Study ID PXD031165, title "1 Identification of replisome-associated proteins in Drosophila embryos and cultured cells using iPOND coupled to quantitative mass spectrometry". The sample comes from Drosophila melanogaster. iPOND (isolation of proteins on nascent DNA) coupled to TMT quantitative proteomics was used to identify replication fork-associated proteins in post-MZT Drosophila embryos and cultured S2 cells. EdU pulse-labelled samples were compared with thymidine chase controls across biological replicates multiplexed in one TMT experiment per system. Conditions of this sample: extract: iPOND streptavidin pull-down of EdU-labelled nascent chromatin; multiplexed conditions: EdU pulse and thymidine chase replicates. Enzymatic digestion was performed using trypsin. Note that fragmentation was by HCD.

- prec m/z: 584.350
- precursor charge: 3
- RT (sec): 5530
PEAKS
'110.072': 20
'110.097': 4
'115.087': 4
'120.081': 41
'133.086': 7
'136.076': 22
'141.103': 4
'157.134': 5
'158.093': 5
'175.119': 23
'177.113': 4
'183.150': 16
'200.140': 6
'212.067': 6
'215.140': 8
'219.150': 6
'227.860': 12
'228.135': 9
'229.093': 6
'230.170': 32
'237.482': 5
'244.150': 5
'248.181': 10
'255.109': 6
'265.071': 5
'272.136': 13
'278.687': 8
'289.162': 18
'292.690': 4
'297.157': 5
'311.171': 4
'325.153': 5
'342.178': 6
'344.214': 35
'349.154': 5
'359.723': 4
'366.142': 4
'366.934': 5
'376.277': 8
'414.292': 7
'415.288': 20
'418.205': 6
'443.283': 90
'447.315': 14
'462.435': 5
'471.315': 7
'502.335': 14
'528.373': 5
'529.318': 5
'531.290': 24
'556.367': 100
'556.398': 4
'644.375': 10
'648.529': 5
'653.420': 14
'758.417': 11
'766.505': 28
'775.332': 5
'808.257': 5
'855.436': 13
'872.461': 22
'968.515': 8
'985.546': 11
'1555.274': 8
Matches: {"[+229.1629]-NVLPILNNLLENR": "very strong, 99%"}
PTMs: a TMT 6/10/11-plex tag on the N-terminus
Molecular formula: C75[13C]4H136N21[15N]O22
Calculated monoisotopic mass: 1750.0304 Da
Intensity explained: 62%
Protein match: von Willebrand factor A domain-containing protein 8 (c12.2, M9PHH0)
Residues: 191-203
Protein's organism: Drosophila melanogaster
Ions assigned:
158.093,y1-NH3+
175.119,y1+
200.140,internal LN-CO
228.135,internal LN
229.093,internal NN
230.170,whole tag
272.136,y2-NH3+
289.162,y2+
342.178,internal LNN
344.214,b1+
415.288,a2+
418.205,y3+
443.283,b2+
528.373,a3+
531.290,y4+
556.367,b3+
644.375,y5+
653.420,b4+
758.417,y6+
766.505,b5+
855.436,y7-NH3+
872.461,y7+
968.515,y8-NH3+
985.546,y8+